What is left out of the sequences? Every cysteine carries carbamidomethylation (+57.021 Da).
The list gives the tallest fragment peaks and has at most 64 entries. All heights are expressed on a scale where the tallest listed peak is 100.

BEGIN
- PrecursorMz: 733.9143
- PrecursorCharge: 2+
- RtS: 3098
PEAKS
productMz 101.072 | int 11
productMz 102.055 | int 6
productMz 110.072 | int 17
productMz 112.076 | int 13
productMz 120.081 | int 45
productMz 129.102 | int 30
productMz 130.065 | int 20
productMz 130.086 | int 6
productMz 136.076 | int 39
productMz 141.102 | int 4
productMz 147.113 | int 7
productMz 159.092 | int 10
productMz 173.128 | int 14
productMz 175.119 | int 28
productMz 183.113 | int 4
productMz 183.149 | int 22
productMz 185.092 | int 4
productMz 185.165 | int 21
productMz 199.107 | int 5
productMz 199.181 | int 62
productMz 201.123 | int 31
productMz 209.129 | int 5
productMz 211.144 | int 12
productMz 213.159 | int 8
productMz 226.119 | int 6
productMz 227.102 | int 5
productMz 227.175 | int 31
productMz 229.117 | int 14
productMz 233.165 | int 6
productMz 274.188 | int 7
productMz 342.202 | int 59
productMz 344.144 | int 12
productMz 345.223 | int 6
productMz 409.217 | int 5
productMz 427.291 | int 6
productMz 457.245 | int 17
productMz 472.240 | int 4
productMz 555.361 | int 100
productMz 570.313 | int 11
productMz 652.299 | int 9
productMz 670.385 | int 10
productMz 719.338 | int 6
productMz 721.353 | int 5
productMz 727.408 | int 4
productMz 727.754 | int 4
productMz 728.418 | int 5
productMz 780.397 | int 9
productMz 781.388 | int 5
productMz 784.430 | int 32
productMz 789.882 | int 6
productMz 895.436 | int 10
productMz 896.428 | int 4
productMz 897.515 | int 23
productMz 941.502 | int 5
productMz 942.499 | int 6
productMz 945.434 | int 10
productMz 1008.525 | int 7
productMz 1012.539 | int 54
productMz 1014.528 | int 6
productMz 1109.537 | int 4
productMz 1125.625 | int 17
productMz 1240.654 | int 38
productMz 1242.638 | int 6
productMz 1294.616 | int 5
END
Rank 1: LLDIDLNDPLAVR (0.99)
Modifications: none | Precursor mass error: +0.0 ppm | Explained intensity: 58% | Cleavages seen: 10 of 12 | Residues the ladder does not order: P9-L10
Peak annotations:
ion	m/z
y1	175.12
internal PL-28	183.15
a2	199.18
internal LD-28	201.12
internal PL	211.14
b2	227.18
internal LD	229.12
y2	274.19
b3	342.20
internal DID	344.14
y3	345.22
y5	555.36
b5	570.31
y6	670.39
y7	784.43
b8-17	895.44
y8	897.52
y9	1012.54
y10	1125.63
y11	1240.65

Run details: Proteolysis was carried out with trypsin. Frag. method: HCD.